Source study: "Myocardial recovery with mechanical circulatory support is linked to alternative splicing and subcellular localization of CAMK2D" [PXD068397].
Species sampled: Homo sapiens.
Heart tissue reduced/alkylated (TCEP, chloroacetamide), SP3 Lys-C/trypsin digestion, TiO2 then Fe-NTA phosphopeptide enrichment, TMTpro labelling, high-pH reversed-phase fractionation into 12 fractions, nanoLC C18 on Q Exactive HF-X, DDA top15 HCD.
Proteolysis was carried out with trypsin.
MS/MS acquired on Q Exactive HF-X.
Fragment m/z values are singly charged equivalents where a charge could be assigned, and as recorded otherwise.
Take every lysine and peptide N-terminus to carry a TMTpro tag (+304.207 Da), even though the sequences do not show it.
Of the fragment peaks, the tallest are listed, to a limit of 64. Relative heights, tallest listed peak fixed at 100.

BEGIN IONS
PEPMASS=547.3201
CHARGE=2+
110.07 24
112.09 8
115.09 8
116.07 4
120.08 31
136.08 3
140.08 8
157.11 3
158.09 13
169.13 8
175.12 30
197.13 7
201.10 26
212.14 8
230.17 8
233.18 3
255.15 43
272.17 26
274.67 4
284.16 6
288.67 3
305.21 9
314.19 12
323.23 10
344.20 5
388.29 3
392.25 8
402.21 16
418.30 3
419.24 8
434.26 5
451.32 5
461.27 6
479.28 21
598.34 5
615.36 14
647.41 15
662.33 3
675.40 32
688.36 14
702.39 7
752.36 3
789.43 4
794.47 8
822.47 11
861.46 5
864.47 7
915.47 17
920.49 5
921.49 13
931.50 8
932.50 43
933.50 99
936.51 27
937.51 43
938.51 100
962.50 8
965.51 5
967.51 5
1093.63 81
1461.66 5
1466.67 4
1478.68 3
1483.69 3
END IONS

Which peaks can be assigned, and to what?
m/z 175.12: y1
m/z 272.17: y2
m/z 419.24: y3
m/z 615.36: y5
m/z 702.39: y6
m/z 392.25: b1
m/z 479.28: b2
m/z 675.40: b4
m/z 822.47: b5
m/z 157.11: y1-H2O
m/z 158.09: y1-NH3
m/z 255.15: y2-NH3
m/z 402.21: y3-NH3
m/z 598.34: y5-NH3
m/z 461.27: b2-H2O
m/z 647.41: a4
m/z 794.47: a5
m/z 1093.63: p
m/z 284.16: internal SPV
m/z 344.20: internal PVF
m/z 112.09: imm(R-NH3)
m/z 120.08: imm(F)
m/z 305.21: cleaved tag

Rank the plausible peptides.
SSPVFPR, 98%